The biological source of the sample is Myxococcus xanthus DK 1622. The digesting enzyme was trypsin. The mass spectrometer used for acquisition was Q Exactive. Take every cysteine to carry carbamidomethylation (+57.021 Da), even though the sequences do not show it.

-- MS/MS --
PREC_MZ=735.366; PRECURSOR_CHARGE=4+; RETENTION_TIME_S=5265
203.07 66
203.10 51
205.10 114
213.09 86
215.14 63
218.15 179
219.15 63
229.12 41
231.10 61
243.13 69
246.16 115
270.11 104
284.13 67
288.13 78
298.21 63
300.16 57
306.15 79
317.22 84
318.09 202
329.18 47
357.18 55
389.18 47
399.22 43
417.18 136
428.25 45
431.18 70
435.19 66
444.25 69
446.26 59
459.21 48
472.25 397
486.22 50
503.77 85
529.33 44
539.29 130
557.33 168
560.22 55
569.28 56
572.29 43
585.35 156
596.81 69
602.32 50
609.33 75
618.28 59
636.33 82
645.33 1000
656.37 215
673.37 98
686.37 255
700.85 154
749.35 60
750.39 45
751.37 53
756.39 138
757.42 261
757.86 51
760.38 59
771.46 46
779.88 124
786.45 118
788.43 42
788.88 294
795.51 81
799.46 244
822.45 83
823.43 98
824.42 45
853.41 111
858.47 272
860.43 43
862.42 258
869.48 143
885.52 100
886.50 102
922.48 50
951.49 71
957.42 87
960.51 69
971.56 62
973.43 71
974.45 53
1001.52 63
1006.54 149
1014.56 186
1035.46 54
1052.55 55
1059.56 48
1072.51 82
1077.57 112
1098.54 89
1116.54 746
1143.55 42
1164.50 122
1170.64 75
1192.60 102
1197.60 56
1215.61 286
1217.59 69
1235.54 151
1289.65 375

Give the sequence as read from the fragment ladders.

Taking the precursor at m/z 735.366 with its charge of 4+, we get a neutral mass of 2937.435 Da.

Starting from water plus a proton (19.018), the y series reads from the C-terminus:
y2 218.15: +199.13 = a gap (could be A + K, in either order)
y3 317.22: +99.07 = V
y4 446.26: +129.04 = E
y5 609.33: +163.07 = Y
y6 756.39: +147.06 = F
y7 869.48: +113.09 = L/I
y8 1006.54: +137.06 = H
y9 1077.57: +71.03 = A
y10 1192.60: +115.03 = perhaps D
y11 1289.65: +97.05 = P
Beyond the last y ion, up to the whole peptide (MH+): 1648.79 = a gap, not read here

Start at 1.007 (a proton) and follow the b series from the N-terminus:
b(n) 444.25: +443.24 = a gap, not read here
b(n) 557.33: +113.08 = L/I
b(n) 686.37: +129.04 = E
b(n) 799.46: +113.09 = L/I
b(n) 886.50: +87.04 = S
b(n) 1001.52: +115.02 = D
b(n) 1116.54: +115.02 = D
b(n) 1215.61: +99.07 = V

Given the precursor mass, the b ion at 1215.61 and the y ion at 1289.65 break bonds that are 434.19 apart: a gap, not read here

Putting the steps together: [443.24]LELSDDV[434.19]P[115.03]AHLFYEV[199.13]. This is not a full sequence. I and L are not distinguished.

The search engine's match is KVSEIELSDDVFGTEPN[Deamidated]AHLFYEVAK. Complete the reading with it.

443.24 = KVSE (calculated 443.238)
434.19 = FGTE (calculated 434.180)
115.03 = N[Deamidated] (calculated 115.027)
199.13 = AK (calculated 199.132)
The peptide's calculated mass is 2937.428 Da.

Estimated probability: 99%
Ion assignments: y11^2 (645.33), b10 (1116.54), y11 (1289.65), y14^2 (788.88), b11 (1215.61), y15^2 (862.42), b6 (686.37), b7 (799.46), SDD internal (318.09), y2 (218.15), b5 (557.33), y12-18^2 (700.85), y8 (1006.54), y7 (869.48), y6 (756.39), y9^2 (539.29), y14-18^2 (779.88), FG internal (205.10), y9 (1077.57), y15-18^2 (853.41), y10 (1192.60), b8 (886.50), b10-18 (1098.54), PN[Deamidated] internal (213.09), y8^2 (503.77), y3 (317.22), y11-18^2 (636.33), FGT internal (306.15), FGT-18 internal (288.13), y5 (609.33), LSDD internal (431.18), EI internal (243.13), b4 (444.25), y10^2 (596.81), PN[Deamidated]A internal (284.13), SD internal (203.07), FGTE internal (435.19), EI-28 internal (215.14), b9 (1001.52), TE internal (231.10), y13^2 (760.38), y4 (446.26), EVA internal (300.16), b11-18 (1197.60), y13-18^2 (751.37), TE-28 internal (203.10), SEIE internal (459.21), y9-18 (1059.56), y4-18 (428.25), a5 (529.33), EV internal (229.12)